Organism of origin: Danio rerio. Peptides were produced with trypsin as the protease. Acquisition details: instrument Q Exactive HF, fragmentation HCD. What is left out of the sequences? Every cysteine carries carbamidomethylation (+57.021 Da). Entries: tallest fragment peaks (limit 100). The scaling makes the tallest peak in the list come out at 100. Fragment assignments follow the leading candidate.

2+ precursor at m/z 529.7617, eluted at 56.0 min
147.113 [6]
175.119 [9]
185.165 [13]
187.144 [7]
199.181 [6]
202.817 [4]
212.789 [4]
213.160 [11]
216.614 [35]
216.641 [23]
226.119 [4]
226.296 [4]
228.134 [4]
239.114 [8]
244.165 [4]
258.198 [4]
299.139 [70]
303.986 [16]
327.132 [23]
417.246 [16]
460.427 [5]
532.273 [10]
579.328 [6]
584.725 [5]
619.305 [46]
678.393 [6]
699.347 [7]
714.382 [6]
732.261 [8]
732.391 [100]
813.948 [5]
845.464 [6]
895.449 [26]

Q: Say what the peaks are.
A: [(175.12, "y1"), (417.25, "y3"), (532.27, "y4"), (619.31, "y5"), (732.39, "y6"), (895.45, "y7"), (327.13, "b2"), (714.38, "y6-H2O"), (299.14, "a2")]

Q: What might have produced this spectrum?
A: YYLSDLER
P(correct): 99%
Other contenders: nothing close

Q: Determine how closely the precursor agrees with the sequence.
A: Using the theoretical m/z of 529.7613, one obtains an error of +0.8 ppm.

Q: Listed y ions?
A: y1, y3, y4, y5, y6 and y7.